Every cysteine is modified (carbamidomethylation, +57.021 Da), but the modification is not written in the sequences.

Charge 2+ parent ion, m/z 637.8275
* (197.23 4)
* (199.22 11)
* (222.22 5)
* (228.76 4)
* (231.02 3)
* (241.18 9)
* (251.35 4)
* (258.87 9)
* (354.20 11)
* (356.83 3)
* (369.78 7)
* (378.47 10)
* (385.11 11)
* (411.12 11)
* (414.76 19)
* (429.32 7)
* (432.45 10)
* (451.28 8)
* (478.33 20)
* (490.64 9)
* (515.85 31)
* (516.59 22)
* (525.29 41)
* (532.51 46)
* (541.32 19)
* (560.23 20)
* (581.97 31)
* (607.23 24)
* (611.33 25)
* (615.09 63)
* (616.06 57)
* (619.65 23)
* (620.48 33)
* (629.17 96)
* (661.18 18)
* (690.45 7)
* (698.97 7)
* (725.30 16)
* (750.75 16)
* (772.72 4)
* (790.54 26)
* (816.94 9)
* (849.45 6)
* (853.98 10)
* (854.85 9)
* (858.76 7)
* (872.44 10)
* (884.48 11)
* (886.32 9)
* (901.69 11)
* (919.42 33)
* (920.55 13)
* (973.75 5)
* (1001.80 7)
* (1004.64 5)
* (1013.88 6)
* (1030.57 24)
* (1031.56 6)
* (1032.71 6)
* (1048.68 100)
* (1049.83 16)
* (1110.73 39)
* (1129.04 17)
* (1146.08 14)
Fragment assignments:
y4 532.51
y6 790.54
y7 919.42
y8 1048.68
b7 872.44
y6-H2O 772.72
y8-H2O 1030.57
b9-H2O 1110.73
a2 199.22
p-H2O^2+ 629.17
y7 isotope 920.55
y8 isotope 1049.83
First choice: LIEEEEEKQK - 95%
Mods: none
Formula: C54H91N13O22
Precursor error: +0.2 ppm
Backbone bonds with an ion: 5 of 9
Source protein: Nucleolar protein 10 (NOL10, Q9BSC4)
Position in protein: 457-466
Observed mass: 1273.640 Da

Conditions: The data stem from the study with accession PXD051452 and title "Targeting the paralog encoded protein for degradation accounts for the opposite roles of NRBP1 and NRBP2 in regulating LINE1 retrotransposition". The material is from Homo sapiens. The sample: strain: MCF-7; material: cells; extract: immunoprecipitate, in-gel trypsin digest. Protein cleavage by trypsin. MS2 resolution: low (0.5 m/z tolerance).